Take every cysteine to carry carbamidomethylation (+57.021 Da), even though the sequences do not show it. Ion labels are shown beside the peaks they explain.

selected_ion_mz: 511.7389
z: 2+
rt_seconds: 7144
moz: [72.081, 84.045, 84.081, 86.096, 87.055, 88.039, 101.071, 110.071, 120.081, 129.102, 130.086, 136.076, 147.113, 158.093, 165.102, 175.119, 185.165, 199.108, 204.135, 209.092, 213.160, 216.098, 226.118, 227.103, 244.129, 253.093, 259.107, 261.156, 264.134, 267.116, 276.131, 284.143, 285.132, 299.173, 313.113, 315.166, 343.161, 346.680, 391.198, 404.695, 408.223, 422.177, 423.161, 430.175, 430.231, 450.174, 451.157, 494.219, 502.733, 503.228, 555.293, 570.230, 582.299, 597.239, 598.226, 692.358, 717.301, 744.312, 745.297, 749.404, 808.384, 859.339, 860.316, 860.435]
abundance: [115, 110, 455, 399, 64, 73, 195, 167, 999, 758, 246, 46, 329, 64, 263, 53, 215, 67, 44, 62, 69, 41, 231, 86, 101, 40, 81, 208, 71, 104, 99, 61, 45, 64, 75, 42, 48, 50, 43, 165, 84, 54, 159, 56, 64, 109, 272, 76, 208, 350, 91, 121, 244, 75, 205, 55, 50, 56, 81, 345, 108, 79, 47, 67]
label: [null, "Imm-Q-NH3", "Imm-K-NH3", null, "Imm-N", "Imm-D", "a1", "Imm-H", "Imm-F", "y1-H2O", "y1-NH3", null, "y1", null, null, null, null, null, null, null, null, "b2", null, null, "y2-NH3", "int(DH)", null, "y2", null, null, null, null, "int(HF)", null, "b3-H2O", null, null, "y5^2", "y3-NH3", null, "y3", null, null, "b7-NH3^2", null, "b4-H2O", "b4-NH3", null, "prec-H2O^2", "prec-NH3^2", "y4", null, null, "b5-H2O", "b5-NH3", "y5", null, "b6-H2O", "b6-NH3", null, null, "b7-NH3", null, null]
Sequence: QSDHFFNK
Confidence: 99%
Other candidates: none
Modifications: none
Calculated monoisotopic mass: 1021.4617 Da
Mass error: +1.5 ppm
Intensity explained: 60%
Neutral mass: 1021.463 Da
Order taken from the database: Q1-S2

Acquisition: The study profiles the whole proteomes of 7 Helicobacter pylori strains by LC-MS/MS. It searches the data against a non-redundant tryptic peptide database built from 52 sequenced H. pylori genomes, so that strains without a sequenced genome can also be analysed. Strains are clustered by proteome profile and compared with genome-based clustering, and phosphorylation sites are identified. Sample conditions: organism: Helicobacter pylori. Digestion: trypsin.